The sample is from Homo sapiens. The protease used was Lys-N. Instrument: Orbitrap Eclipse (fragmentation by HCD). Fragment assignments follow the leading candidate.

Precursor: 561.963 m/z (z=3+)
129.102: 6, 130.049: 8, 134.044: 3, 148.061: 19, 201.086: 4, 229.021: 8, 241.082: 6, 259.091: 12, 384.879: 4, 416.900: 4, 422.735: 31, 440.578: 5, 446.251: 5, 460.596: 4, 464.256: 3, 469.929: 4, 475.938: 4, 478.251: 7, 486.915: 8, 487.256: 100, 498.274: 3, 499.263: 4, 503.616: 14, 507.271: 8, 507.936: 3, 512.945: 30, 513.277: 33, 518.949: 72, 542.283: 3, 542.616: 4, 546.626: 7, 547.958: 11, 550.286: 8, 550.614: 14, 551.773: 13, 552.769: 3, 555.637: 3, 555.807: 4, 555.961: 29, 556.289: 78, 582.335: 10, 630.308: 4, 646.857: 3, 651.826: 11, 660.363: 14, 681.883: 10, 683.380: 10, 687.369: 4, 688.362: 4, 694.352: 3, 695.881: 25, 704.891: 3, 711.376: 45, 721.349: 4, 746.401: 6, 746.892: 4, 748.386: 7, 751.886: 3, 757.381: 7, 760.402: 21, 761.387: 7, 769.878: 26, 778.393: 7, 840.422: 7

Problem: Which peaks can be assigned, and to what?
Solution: {"148.06": "y1+ +E", "688.36": "y6+", "422.74": "y7++ +R", "487.26": "y8++ +E", "551.77": "y9++ +E", "486.92": "y12+++ +RAE", "778.39": "y13++ +P", "582.34": "b5+", "711.38": "b6+ +E", "840.42": "b7+ +E", "130.05": "y1-H2O+", "259.09": "y2-H2O+", "478.25": "y8-H2O++", "721.35": "y12-NH3++", "769.88": "y13-NH3++", "694.35": "b6-NH3+", "660.36": "b11-NH3++", "695.88": "b12-NH3++", "760.40": "b13-NH3++", "683.38": "a6+", "555.96": "p-H2O+++", "556.29": "p-NH3+++", "201.09": "AE internal"}

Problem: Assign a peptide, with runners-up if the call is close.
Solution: KPRAEEERRIAAEE
How sure: confident